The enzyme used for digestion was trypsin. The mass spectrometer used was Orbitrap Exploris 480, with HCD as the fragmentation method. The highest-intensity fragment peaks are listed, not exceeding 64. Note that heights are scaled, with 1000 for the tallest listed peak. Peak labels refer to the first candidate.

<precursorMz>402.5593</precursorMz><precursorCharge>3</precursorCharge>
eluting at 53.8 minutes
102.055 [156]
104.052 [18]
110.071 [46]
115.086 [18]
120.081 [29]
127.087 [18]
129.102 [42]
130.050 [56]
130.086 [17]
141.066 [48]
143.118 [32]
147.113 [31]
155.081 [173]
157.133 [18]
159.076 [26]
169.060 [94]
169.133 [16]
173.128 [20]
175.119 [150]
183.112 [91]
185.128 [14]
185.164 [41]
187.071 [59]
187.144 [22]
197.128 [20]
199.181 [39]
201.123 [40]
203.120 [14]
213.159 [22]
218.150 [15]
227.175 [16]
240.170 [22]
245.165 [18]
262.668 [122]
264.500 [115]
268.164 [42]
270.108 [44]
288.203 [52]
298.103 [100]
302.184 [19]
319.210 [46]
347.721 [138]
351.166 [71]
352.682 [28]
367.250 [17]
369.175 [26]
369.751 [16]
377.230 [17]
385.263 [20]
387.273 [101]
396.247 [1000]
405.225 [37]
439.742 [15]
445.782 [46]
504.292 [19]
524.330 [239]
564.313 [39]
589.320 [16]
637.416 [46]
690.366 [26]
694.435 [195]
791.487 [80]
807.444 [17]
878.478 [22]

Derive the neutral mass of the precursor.
The calculation (m/z − 1.00728) × 3 returns 1204.656 Da.

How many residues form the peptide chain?
Peptide length = 11 residues.

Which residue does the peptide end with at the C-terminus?
Arginine (R).

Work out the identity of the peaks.
y1 = 175.119, y2 = 288.203, y3 = 387.273, y4 = 524.330, y4^2 = 262.668, y5 = 637.416, y5^2 = 319.210, y6 = 694.435, y6^2 = 347.721, y7 = 791.487, y7^2 = 396.247, y8^2 = 445.782, b2 = 187.071, b2-H2O = 169.060, b3-H2O = 298.103, a1 = 102.055, a2 = 159.076, internal PG-CO = 127.087, internal PG = 155.081, internal VP-CO = 169.133, internal VI-CO = 185.164, internal VP = 197.128, internal VI = 213.159, internal PGI = 268.164, internal PGIH = 405.225, internal PGIHV = 504.292, imm. H = 110.071

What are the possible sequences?
1) EGEVPGIHVIR [almost certain, 99%]

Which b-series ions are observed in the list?
b2.

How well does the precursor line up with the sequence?
The m/z should be 402.5594 in theory, so the error is -0.3 ppm.